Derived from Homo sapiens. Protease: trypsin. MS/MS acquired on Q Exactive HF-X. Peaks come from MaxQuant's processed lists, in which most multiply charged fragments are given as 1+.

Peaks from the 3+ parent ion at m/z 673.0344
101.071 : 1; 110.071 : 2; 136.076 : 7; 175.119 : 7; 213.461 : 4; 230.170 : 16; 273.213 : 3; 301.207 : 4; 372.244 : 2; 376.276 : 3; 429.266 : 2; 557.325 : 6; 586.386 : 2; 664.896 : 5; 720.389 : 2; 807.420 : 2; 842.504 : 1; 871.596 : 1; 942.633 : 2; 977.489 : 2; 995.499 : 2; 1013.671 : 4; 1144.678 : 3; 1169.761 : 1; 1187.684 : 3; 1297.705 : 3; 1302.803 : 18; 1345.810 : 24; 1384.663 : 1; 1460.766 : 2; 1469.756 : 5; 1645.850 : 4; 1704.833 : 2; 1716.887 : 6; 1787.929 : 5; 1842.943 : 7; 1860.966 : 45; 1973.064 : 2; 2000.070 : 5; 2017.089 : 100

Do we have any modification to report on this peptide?
Yes, this peptide has a TMT 6/10/11-plex tag on the N-terminus and a TMT 6/10/11-plex tag on K13.

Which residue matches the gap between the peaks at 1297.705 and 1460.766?
That is a gap of 163.061, so it matches tyrosine (Y) (residue mass 163.063).

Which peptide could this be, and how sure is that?
(+229.16)-AAGQYSTSYAQQK(+229.16)R
ID confidence: almost certain

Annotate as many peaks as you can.
mz,ion
101.071,immonium Q
136.076,immonium Y
175.119,y1
230.170,whole tag
273.213,a1
301.207,b1
372.244,b2
429.266,b3
557.325,b4
720.389,b5
807.420,b6
842.504,y5-NH3
977.489,b8-H2O
995.499,b8
1297.705,y9
1460.766,y10
1645.850,y12
1716.887,y13
2017.089,parent

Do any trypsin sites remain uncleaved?
The number of missed sites is 1: after K13.